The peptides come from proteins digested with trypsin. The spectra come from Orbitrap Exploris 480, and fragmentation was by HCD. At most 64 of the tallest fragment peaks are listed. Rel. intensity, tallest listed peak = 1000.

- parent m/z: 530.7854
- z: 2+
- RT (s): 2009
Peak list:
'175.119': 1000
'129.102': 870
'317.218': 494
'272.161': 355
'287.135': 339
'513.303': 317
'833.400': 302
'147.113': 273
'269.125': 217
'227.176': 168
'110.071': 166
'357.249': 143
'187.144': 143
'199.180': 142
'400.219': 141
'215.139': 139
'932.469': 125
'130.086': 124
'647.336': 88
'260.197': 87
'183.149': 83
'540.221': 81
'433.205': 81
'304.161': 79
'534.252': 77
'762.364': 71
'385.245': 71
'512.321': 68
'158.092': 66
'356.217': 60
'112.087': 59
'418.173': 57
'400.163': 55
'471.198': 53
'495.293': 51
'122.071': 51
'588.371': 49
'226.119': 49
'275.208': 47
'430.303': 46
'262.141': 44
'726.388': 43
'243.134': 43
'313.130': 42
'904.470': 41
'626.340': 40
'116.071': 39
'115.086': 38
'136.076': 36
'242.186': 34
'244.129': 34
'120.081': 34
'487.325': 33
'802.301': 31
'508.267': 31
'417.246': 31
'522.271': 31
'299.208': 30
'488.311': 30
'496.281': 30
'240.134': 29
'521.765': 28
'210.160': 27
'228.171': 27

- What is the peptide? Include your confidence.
    KVADLTGNDK (confidence 99%)

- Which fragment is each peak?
  129.102: y1-H2O; 130.086: y1-NH3; 147.113: y1; 210.160: b2-H2O; 228.171: b2; 244.129: y2-H2O; 262.141: y2; 299.208: b3; 400.219: b8^2+; 433.205: y4; 522.271: precursor-NH3^2+; 534.252: y5; 647.336: y6; 762.364: y7; 833.400: y8; 932.469: y9

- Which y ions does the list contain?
  y1, y2, y4, y5, y6, y7, y8 and y9.